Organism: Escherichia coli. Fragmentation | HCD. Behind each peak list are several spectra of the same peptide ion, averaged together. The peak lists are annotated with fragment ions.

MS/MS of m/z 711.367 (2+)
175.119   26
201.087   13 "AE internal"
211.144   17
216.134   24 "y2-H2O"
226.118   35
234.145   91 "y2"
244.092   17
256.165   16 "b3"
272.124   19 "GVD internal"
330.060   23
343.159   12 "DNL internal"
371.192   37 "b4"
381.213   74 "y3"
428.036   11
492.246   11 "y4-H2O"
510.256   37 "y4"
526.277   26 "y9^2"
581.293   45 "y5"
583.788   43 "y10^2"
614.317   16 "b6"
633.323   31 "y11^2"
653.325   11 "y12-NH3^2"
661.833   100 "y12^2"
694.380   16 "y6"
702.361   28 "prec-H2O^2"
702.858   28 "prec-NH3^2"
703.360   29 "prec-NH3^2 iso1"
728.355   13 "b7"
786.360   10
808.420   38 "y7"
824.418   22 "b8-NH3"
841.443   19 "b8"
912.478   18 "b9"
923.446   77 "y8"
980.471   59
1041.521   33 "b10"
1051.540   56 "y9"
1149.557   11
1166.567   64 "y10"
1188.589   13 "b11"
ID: VGVDKDNLAEFSK (confidence 0.99)
Modifications: none; Monoisotopic mass: 1420.7198 Da; Matched intensity: 84%; Bonds covered: 11 of 12; Source protein: D-galactose/methyl-galactoside binding periplasmic protein MglB (mglB, P0AEE5)